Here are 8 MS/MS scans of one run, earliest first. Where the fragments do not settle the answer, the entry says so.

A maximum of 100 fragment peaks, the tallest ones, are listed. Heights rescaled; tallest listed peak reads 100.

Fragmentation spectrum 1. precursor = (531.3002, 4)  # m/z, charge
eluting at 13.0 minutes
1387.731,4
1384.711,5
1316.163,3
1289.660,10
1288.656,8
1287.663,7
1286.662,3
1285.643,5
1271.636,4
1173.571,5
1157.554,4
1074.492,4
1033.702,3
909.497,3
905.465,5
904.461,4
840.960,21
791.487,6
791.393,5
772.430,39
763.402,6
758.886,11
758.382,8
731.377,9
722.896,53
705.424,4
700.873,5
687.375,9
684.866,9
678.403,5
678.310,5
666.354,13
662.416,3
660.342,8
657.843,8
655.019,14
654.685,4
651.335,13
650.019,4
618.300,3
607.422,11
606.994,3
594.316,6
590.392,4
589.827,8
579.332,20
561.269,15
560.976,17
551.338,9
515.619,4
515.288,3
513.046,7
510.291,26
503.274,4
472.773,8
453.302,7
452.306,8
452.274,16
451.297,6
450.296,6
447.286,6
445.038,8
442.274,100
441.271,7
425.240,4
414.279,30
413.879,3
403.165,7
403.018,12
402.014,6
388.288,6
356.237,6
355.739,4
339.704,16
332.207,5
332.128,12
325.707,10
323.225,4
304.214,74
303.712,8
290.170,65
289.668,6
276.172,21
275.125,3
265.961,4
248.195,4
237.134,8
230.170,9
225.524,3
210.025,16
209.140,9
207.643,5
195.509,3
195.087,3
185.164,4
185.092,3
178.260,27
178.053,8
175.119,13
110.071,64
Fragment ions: 175.119 y1 +R, 607.422 y2 +K[TMTpro], 304.214 y2++, 589.827 y7++, 666.354 y8++ +H[Oxidation], 722.896 y9++ +L, 772.430 y10++ +V, 515.288 y10+++, 840.960 y11++ +H, 560.976 y11+++, 442.274 b1 +[TMTpro]-H, 579.332 b2 +H, 290.170 b2++, 678.403 b3 +V, 339.704 b3++, 791.487 b4 +L, 472.773 b5++ +H[Oxidation], 594.316 b7++ +DQ, 651.335 b8++ +N, 700.873 b9++ +V, 758.382 b10++ +D, 590.392 y2-NH3, 705.424 y3-NH3, 657.843 y8-NH3++, 414.279 a1, 551.338 a2, 209.140 int HV-CO, 237.134 int HV, 503.274 int HVLH[Oxidation], 110.071 imm(H), 515.619 y10+++ iso1, 758.886 b10++ iso1
Leading candidate: [TMTpro]-HHVLH[Oxidation]DQNVDK[TMTpro]R 0.90
Error: +1.3 ppm
Bond coverage: 10 of 11

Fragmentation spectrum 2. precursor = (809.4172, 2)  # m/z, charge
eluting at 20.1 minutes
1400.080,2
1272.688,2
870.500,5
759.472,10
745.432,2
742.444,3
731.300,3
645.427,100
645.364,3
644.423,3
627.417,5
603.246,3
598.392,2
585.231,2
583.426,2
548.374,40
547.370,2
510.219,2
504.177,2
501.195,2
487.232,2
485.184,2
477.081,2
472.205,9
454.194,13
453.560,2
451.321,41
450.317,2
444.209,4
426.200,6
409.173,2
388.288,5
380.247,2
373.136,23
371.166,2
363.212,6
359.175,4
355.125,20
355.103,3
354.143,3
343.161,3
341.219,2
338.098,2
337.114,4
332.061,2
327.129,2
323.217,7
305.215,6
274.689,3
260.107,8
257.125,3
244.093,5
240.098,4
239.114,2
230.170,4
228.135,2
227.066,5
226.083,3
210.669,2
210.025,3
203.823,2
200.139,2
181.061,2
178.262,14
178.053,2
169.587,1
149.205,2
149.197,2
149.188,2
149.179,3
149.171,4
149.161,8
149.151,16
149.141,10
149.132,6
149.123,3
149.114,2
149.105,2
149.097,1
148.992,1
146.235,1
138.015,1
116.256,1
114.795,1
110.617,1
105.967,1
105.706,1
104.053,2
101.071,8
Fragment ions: 451.321 y1 +K[TMTpro], 548.374 y2 +P, 645.427 y3 +P, 759.472 y4 +N, 373.136 b3 +EDQ, 472.205 b4 +V, 603.246 b5 +M, 731.300 b6 +Q, 627.417 y3-H2O, 742.444 y4-NH3, 870.500 y5-NH3, 227.066 b2-H2O, 355.125 b3-H2O, 454.194 b4-H2O, 585.231 b5-H2O, 444.209 a4, 200.139 int QV-CO, 228.135 int QV, 244.093 int DQ, 257.125 int QQ, 260.107 int MQ, 343.161 int DQV, 359.175 int QVM, 371.166 int QQN, 487.232 int QVMQ, 101.071 imm(Q), 104.053 imm(M), 305.215 whole tag
Leading candidate: EDQVMQQNPPK[TMTpro] 0.99
Error: +2.8 ppm
Bond coverage: 8 of 10

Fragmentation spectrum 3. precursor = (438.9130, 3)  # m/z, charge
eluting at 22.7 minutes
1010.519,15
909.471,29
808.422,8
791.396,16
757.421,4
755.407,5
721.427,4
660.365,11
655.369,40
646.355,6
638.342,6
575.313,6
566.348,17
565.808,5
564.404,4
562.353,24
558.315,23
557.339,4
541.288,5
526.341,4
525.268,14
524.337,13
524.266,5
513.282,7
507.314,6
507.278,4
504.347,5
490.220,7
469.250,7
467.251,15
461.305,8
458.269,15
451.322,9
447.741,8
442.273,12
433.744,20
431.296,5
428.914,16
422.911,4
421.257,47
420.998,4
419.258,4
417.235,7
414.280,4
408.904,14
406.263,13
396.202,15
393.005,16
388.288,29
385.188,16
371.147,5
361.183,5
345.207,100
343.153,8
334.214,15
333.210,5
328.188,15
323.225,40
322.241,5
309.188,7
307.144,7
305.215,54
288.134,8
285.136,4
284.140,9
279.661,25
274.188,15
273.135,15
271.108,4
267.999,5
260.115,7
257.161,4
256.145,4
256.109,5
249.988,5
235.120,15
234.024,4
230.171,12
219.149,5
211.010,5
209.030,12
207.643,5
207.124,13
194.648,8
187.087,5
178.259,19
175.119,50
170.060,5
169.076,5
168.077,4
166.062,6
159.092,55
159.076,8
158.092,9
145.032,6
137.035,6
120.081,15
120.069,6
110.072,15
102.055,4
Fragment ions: 175.119 y1 +R, 274.188 y2 +V, 421.257 y3 +F, 558.315 y4 +H, 279.661 y4++, 655.369 y5 +P, 328.188 y5++, 808.422 y6 +H[Oxidation], 909.471 y7 +T, 406.263 b1 +[TMTpro]-T, 507.314 b2 +T, 660.365 b3 +H[Oxidation], 757.421 b4 +P, 447.741 b5++ +H, 158.092 y1-NH3, 257.161 y2-NH3, 541.288 y4-NH3, 638.342 y5-NH3, 791.396 y6-NH3, 396.202 y6-NH3++, 110.072 imm(H), 120.081 imm(F), 305.215 whole tag
Leading candidate: [TMTpro]-TTH[Oxidation]PHFVR 0.90
Error: +0.5 ppm
Bond coverage: 7 of 7

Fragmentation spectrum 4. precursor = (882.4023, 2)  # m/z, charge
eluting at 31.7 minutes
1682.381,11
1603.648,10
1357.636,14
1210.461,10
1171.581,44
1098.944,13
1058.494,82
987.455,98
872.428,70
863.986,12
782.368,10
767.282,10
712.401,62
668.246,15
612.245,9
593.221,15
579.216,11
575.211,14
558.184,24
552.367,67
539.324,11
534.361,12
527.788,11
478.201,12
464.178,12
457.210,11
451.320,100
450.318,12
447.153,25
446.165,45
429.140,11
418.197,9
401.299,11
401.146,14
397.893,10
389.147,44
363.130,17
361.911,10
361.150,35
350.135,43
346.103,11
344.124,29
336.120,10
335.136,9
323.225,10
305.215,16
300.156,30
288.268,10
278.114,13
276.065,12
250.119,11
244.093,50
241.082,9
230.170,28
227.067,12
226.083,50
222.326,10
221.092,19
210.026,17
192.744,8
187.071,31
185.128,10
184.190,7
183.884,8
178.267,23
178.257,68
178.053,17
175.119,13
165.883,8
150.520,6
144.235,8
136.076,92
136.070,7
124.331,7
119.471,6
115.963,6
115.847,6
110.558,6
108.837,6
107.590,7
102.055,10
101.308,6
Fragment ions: 451.320 y1 +K[TMTpro], 552.367 y2 +T, 712.401 y3 +C[Carbamidomethyl], 872.428 y4 +C[Carbamidomethyl], 987.455 y5 +D, 1058.494 y6 +A, 1171.581 y7 +L, 1357.636 y9 +GE, 244.093 b2 +EN, 464.178 b4 +YG, 593.221 b5 +E, 534.361 y2-H2O, 226.083 b2-H2O, 227.067 b2-NH3, 389.147 b3-H2O, 446.165 b4-H2O, 447.153 b4-NH3, 575.211 b5-H2O, 102.055 a1, 185.128 int LA, 187.071 int GE, 221.092 int YG, 250.119 int NY-CO, 276.065 int DC[Carbamidomethyl], 278.114 int NY, 300.156 int GEL, 335.136 int NYG, 350.135 int YGE, 136.076 imm(Y), 305.215 whole tag
Leading candidate: ENYGELADC[Carbamidomethyl]C[Carbamidomethyl]TK[TMTpro] 0.99
Error: +4.2 ppm
Bond coverage: 10 of 11

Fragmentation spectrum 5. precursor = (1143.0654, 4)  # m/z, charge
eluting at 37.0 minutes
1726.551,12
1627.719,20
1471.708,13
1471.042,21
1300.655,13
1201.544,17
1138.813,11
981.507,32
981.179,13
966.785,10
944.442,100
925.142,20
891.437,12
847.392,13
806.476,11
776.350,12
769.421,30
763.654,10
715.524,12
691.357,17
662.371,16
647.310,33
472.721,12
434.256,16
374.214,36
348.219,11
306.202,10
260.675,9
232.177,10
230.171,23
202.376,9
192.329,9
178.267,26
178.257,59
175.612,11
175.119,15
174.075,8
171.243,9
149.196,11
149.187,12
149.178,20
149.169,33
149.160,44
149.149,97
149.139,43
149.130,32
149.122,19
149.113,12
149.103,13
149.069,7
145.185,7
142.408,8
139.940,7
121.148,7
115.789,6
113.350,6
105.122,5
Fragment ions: 175.119 y1 +R, 374.214 y3 +QA, 647.310 y6 +GTD, 776.350 y7 +E, 847.392 y8 +A, 944.442 y9 +P, 472.721 y9++, 1201.544 y11 +QE, 1627.719 y15, 434.256 b1 +[TMTpro]-E, 691.357 b3 +QE, 891.437 b5 +AE, 662.371 b6++ +K[TMTpro], 769.421 b8++ +VD, 925.142 b16+++, 981.179 b18+++ +PA, 981.507 b18+++ iso1
Leading candidate: [TMTpro]-EQEAEK[TMTpro]VDEEEGEK[TMTpro]TEPAPAEEQEPAEGTDQAR with an M+1 precursor 0.90
Bond coverage: 14 of 32

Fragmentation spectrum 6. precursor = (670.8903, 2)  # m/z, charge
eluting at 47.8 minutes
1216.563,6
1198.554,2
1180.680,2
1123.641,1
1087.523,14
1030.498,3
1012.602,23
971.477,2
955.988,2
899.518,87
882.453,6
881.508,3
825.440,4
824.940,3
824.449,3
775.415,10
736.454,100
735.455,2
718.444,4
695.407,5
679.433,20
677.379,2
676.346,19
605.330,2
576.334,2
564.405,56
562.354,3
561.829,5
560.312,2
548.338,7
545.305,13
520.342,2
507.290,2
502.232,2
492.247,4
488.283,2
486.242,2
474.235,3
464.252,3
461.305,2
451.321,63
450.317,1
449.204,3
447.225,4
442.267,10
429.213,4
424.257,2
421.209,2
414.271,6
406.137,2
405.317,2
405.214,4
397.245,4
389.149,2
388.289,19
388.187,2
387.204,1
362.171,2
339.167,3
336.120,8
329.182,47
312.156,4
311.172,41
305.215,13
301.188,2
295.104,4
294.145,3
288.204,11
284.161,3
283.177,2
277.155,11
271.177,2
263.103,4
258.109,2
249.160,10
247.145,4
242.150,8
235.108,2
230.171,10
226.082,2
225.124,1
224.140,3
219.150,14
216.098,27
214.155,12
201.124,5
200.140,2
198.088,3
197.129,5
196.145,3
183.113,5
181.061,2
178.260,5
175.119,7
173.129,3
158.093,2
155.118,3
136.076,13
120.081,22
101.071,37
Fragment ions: 451.321 y1 +K[TMTpro], 564.405 y2 +L, 679.433 y3 +D, 736.454 y4 +G, 899.518 y5 +Y, 1012.602 y6 +L, 201.124 b2 +IS, 329.182 b3 +Q, 442.267 b4 +L, 605.330 b5 +Y, 718.444 y4-H2O, 881.508 y5-H2O, 1123.641 y7-NH3, 561.829 y7-H2O++, 183.113 b2-H2O, 311.172 b3-H2O, 312.156 b3-NH3, 424.257 b4-H2O, 173.129 a2, 301.188 a3, 414.271 a4, 198.088 int SQ-H2O, 214.155 int QL-CO, 216.098 int SQ, 242.150 int QL, 249.160 int LY-CO, 277.155 int LY, 336.120 int YGD, 405.214 int QLY, 449.204 int LYGD, 492.247 int SQLY, 101.071 imm(Q), 136.076 imm(Y), 305.215 whole tag
Leading candidate: ISQLYGDLK[TMTpro] 0.99
Error: -0.9 ppm
Bond coverage: 7 of 8

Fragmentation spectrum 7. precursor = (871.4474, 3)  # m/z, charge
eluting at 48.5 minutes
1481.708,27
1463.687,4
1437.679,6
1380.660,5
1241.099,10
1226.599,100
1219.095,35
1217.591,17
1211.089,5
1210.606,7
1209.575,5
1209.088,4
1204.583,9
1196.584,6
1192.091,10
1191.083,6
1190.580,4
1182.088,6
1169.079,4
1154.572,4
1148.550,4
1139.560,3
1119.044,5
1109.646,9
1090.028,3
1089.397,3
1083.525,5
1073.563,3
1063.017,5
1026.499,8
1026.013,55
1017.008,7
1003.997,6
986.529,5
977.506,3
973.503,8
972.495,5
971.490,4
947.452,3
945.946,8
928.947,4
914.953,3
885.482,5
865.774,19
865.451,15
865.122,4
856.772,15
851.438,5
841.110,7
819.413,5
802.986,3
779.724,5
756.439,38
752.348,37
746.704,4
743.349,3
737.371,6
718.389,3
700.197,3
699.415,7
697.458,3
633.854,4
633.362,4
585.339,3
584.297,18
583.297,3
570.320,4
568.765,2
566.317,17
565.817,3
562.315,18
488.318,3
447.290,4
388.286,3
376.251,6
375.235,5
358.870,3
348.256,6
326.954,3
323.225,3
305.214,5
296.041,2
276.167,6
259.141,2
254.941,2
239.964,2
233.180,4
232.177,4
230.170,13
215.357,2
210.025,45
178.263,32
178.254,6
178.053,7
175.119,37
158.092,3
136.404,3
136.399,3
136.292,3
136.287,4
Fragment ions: 175.119 y1 +R, 276.167 y2 +T, 375.235 y3 +V, 488.318 y4 +L, 699.415 y6 +PN, 756.439 y7 +G, 885.482 y8 +E, 986.529 y9 +T, 1073.563 y10 +S, 1380.660 y12 +C[Carbamidomethyl]F, 1481.708 y13 +T, 1026.013 y15++ +K[TMTpro]D[Cation:Na], 1083.525 y16++ +D, 1119.044 y17++ +A, 376.251 b1 +[TMTpro]-A, 447.290 b2 +A, 562.315 b3 +D, 566.317 b5++ +K[TMTpro]D[Cation:Na], 928.947 b11++, 1063.017 b14++ +GPN, 1169.079 b16++ +LV, 158.092 y1-NH3, 259.141 y2-NH3, 585.339 y5-NH3, 1463.687 y13-H2O, 1017.008 y15-H2O++, 1210.606 b17-H2O++, 1211.089 b17-NH3++, 348.256 a1, 865.451 prec-H2O+++, 865.774 prec-NH3+++, 305.214 whole tag
Leading candidate: [TMTpro]-AADK[TMTpro]DTC[Carbamidomethyl]FSTEGPNLVTR plus a sodium ion in place of a proton (+21.982 Da), site not determined 0.90

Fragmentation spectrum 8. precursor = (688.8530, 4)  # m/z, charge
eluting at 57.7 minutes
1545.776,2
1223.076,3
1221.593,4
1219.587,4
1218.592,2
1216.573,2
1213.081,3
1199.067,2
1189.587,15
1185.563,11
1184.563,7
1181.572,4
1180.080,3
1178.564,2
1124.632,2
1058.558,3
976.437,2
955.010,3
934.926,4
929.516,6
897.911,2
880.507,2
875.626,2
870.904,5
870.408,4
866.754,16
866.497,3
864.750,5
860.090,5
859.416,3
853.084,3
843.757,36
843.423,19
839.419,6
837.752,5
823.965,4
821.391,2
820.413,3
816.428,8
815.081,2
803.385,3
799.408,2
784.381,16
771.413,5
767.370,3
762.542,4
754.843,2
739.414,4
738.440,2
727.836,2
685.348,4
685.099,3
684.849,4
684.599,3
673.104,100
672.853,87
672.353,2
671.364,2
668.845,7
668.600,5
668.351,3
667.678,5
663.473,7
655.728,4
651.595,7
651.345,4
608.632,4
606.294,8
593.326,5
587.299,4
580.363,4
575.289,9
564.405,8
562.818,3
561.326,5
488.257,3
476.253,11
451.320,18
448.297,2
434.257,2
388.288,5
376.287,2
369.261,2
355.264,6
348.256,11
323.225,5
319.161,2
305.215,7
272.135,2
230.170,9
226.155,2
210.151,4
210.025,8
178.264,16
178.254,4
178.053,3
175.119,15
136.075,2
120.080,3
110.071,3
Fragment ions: none made
Leading candidate: not identified

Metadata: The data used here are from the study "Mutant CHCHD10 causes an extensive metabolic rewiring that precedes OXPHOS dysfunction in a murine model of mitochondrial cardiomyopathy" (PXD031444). Organism: Mus musculus. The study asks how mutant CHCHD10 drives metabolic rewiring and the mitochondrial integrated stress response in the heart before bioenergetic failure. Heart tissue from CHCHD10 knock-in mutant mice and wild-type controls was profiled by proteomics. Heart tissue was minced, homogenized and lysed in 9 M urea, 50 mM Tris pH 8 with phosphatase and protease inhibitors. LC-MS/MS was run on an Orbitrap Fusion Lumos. The sample: material: heart. Digest: trypsin. Spectra from Orbitrap Fusion Lumos, fragmentation method HCD.